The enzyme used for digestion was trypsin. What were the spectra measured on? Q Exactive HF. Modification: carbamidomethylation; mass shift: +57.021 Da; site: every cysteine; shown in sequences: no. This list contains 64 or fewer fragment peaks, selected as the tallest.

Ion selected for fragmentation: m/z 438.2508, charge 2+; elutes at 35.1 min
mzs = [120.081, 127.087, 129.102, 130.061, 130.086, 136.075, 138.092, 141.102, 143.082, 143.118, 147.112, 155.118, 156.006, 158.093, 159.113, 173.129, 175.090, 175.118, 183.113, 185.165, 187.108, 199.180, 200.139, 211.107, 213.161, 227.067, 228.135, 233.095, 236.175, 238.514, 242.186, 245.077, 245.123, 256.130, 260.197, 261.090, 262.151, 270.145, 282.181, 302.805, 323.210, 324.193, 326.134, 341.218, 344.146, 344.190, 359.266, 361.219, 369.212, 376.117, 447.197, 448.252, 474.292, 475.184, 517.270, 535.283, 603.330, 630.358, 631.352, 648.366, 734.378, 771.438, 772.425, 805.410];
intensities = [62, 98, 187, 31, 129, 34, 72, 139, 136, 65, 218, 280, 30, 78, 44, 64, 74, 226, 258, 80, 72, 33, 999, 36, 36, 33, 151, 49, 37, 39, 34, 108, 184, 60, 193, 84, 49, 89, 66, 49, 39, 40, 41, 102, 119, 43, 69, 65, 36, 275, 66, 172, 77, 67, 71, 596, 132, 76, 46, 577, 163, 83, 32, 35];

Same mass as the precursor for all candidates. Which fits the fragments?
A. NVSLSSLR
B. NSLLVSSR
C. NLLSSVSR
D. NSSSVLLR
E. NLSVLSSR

Answer: C
The b and y ion matches total 1 for A, 3 for B, 8 for C, 1 for D and 4 for E.

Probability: 99%
Ion assignments:
* 200.139 = a2
* 535.283 = y5
* 648.366 = y6
* 175.118 = y1
* 245.123 = y2-NH3
* 448.252 = y4
* 228.135 = b2
* 341.218 = b3
* 158.093 = y1-NH3
* 630.358 = y6-H2O
* 187.108 = int(SV)
* 517.270 = y5-H2O
* 361.219 = y3
* 262.151 = y2
* 159.113 = int(SV-CO)
* 344.190 = y3-NH3
* 324.193 = b3-NH3
* 323.210 = b3-H2O
* 211.107 = b2-NH3
Probably mixed in: AAMEDVLK (2+, m/z 438.73): b2 143.082, y1 147.112, y2 260.197, y3 359.266, y4 474.292, y6 734.378, y7 805.410